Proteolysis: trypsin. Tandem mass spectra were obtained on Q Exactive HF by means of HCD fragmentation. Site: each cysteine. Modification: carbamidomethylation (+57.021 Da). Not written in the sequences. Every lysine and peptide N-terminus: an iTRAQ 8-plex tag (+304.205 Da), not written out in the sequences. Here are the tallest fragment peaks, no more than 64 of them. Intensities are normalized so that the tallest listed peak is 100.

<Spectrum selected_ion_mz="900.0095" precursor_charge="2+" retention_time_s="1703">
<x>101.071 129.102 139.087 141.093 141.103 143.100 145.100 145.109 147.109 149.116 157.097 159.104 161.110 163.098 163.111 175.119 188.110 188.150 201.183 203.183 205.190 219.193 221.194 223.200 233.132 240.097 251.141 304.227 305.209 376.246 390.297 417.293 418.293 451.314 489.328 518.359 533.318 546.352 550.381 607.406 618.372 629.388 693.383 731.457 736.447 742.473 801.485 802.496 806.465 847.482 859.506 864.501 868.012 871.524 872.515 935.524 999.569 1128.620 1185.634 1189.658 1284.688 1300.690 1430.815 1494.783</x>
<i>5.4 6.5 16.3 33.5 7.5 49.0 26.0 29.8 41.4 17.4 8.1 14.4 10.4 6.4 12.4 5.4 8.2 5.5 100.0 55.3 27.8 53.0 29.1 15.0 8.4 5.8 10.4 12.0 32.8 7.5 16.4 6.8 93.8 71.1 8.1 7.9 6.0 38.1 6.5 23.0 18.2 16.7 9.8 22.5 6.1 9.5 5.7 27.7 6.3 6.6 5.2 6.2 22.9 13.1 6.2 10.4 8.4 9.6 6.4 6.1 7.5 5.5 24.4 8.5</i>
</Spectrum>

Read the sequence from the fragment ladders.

Neutral mass 1798.004 Da (precursor m/z 900.0095, 2+).

y series, C-terminal residue first, counted from water plus a proton (19.018):
y1 451.314: +432.296 = K(+304.21)
y2 550.381: +99.067 = V
y3 607.406: +57.025 = G
y4 736.447: +129.041 = E
y5 864.501: +128.054 = Q
Beyond the last y ion, up to the whole peptide (MH+): 934.51 = a gap, not read here

From a start of one proton (1.007), the b ions read from the N-terminal end:
b1 418.293: +417.286 = L/I with the terminal +304.21
b2 546.352: +128.059 = Q
b3 693.383: +147.031 = M(+15.99)
b4 806.465: +113.082 = L/I
b5 935.524: +129.059 = E

matched_peptide = LQM[Oxidation]LEQEGVK; calculated_mass = 1798.012 Da. The ladders do not distinguish L from I.

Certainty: high, 99%
Ion assignments: 101.071 -> immonium Q, 305.209 -> whole tag, 390.297 -> a1, 418.293 -> b1, 451.314 -> y1, 518.359 -> a2, 546.352 -> b2, 550.381 -> y2, 607.406 -> y3, 629.388 -> b3-CH4SO, 693.383 -> b3, 736.447 -> y4, 742.473 -> b4-CH4SO, 806.465 -> b4, 847.482 -> y5-NH3, 864.501 -> y5, 868.012 -> precursor-CH4SO++, 935.524 -> b5, 999.569 -> b6-CH4SO, 1185.634 -> b8-CH4SO, 1189.658 -> y8-CH4SO